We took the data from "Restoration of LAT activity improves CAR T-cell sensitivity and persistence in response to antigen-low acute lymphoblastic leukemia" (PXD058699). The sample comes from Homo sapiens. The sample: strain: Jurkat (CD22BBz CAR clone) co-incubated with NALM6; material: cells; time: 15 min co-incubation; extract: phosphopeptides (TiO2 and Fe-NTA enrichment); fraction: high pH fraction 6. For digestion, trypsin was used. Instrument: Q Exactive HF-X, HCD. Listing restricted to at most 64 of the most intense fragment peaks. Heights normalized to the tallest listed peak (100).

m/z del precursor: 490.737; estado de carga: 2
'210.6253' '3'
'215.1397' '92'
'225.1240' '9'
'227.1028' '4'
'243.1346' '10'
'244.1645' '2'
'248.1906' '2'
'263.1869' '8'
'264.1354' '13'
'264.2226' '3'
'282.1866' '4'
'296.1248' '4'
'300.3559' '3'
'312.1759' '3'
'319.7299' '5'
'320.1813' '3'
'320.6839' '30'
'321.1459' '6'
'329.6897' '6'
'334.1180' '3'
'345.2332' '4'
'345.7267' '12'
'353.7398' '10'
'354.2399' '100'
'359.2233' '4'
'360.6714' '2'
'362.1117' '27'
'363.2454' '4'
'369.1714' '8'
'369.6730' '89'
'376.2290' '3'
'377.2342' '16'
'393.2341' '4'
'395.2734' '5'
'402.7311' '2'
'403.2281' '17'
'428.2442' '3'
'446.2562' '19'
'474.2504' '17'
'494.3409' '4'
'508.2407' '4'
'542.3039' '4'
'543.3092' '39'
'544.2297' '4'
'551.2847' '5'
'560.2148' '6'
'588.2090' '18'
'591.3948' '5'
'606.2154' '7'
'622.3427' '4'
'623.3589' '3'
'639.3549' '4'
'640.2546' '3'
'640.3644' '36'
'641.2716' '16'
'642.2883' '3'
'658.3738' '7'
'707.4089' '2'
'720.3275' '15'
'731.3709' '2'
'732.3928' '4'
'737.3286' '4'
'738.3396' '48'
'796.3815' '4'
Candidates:
#1 ELPPS(ph)PEK(+4) | 0.99
Modifications: phosphorylation on S5 and a SILAC label on K8
Chemical formula: C40H62[2H]4N9O17P
Share of listed intensity explained: 58%
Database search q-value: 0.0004
Protein match: Microtubule-associated protein 4 (MAP4, P27816)
Location: 692-699
Observed mass: 979.459 Da
Stretches of unproven order: E1-L2, P6-K8
Interpreted peaks:
a(2) 215.1397
b(2)-H2O 225.1240
int PE 227.1028
b(2) 243.1346
y(6)-H3PO4^2 320.6839
y(5)^2 321.1459
y(3)-H2O 359.2233
y(6)-H2O^2 360.6714
int PPS(ph) 362.1117
y(6)^2 369.6730
y(3) 377.2342
y(4)-H3PO4 446.2562
y(5)-H3PO4 543.3092
y(4) 544.2297
int PPS(ph)PE 588.2090
y(6)-H3PO4 640.3644
y(6)-H2O 720.3275
y(6) 738.3396